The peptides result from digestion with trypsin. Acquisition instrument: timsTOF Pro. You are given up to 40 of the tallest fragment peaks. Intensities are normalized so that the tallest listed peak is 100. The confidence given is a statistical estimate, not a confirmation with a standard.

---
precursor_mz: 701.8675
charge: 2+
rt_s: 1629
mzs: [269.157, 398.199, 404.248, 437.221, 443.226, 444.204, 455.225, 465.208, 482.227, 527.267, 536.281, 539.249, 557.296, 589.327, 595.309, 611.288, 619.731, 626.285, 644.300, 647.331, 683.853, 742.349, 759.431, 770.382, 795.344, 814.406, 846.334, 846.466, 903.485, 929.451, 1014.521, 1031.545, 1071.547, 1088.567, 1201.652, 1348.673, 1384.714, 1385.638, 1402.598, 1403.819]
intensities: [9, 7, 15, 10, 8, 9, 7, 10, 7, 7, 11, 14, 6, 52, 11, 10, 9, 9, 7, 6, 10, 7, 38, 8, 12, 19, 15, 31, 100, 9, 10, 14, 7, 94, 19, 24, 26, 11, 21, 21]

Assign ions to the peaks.
y(4) (404.248), y(6) (589.327), y(8) (759.431), y(9) (846.466), y(10) (903.485), y(11) (1031.545), y(12) (1088.567), y(13) (1201.652), b(8) (644.300), b(10) (814.406), y(11)-NH3 (1014.521), y(12)-NH3 (1071.547), y(12)-NH3++ (536.281), b(6)-H2O (482.227), b(7)-H2O (539.249), b(8)-H2O (626.285)

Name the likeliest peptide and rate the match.
GGSIGQGSGIGQGSIK
Probability: 99%

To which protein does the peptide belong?
Fibroin heavy chain-like isoform X1 (LOC113111439, A0A6P6QF73, Carassius auratus), residues 284 to 299.

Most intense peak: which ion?
The identity of the m/z 903.485 peak is y(10): the last 10 residues (GSGIGQGSIK), charge 1+.

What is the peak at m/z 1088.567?
The peak at m/z 1088.567 is assigned to y(12), which represents the last 12 residues (GQGSGIGQGSIK), charge 1+.